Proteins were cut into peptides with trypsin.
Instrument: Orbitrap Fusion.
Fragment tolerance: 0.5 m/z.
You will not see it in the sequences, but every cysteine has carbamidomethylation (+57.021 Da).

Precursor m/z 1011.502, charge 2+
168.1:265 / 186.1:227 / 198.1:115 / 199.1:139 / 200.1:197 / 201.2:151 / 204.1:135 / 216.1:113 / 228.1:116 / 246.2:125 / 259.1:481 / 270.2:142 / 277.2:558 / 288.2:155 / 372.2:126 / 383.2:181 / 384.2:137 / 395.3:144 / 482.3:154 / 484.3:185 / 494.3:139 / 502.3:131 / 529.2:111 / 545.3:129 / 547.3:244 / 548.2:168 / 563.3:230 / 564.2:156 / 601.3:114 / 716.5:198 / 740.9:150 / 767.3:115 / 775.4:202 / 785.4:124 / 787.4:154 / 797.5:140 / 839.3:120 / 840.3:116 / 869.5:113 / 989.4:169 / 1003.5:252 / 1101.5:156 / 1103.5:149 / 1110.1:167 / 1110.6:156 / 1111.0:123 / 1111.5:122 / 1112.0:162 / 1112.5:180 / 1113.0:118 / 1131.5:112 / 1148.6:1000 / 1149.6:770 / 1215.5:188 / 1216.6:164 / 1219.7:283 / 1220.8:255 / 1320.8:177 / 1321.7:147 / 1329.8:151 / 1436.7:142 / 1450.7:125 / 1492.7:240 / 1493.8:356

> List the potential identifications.
SLSLEGDTAPYIQYTHAR (firm, 99%)

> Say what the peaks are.
m/z 246.2: y(2)
m/z 484.3: y(4)
m/z 775.4: y(6)
m/z 1148.6: y(9)
m/z 1219.7: y(10)
m/z 1320.8: y(11)
m/z 1492.7: y(13)
m/z 201.2: b(2)
m/z 288.2: b(3)
m/z 228.1: y(2)-H2O
m/z 270.2: b(3)-H2O
m/z 785.4: b(8)-H2O
m/z 502.3: a(5)
m/z 383.2: y(3) or b(4)-H2O
m/z 1149.6: y(9) isotope
m/z 1220.8: y(10) isotope
m/z 1321.7: y(11) isotope

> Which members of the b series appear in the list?
b2 and b3.

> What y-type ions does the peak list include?
y2, y4, y6, y9, y10, y11 and y13.

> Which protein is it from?
Arginine--tRNA ligase (argS, A9A493), residues 501 to 518.

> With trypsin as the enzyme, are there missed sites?
Missed cleavages: none.